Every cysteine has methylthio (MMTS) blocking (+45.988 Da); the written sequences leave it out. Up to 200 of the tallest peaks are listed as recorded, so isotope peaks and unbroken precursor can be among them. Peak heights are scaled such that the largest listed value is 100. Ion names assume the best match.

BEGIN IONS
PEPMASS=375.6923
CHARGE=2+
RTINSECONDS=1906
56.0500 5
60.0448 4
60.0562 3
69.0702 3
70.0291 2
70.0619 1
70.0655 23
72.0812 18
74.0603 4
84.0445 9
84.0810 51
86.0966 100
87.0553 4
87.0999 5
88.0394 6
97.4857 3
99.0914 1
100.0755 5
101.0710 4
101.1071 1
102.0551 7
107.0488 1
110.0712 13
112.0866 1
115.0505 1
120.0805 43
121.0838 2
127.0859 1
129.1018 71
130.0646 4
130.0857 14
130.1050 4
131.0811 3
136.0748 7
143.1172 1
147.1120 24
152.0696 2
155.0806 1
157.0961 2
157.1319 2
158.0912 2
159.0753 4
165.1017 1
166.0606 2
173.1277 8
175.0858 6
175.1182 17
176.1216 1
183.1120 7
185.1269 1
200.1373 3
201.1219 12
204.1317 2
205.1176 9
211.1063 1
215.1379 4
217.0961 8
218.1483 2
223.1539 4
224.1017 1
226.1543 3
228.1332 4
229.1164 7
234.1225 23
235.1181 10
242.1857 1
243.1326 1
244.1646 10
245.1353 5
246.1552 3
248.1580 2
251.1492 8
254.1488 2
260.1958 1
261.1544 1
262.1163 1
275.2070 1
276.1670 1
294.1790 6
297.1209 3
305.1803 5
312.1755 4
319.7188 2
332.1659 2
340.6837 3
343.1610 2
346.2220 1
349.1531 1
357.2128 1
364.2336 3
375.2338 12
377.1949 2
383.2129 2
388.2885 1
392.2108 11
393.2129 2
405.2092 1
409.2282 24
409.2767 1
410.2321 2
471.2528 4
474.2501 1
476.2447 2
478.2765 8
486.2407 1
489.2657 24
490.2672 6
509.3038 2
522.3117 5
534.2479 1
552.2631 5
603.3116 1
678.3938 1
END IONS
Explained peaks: 129.10 [y1-H2O] | 84.08 [imm K-NH3] | 120.08 [imm F] | 489.27 [y5] | 147.11 [y1] | 70.07 [imm P] | 234.12 [a2] | 130.09 [y1-NH3] | 392.21 [y4] | 490.27 [y5 isotope] | 245.14 [y5++] | 305.18 [y3] | 87.06 [a1] | 74.06 [imm T] | 60.04 [imm S] | 130.11 [y1-H2O isotope] | 471.25 [y5-H2O] | 248.16 [y2] | 343.16 [int(PSGT)] | 121.08 [imm F isotope] | 393.21 [y4 isotope] | 262.12 [b2] | 101.11 [imm K]
Best match: NFPSGTK
Posterior probability: 0.95
Runners-up: -
Formula: C33H51N9O11 | Monoisotopic mass: 749.3708 Da | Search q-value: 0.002 | Stretches of unproven order: N1-F2

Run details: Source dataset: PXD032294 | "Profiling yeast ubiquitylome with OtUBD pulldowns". Sampled organism(s): Saccharomyces cerevisiae. Experimental condition: material: whole cell lysate, affinity pulldown eluate; medium: YPD; time: mid-exponential phase. Enzyme used for proteolysis: trypsin. Source instrument: Q Exactive.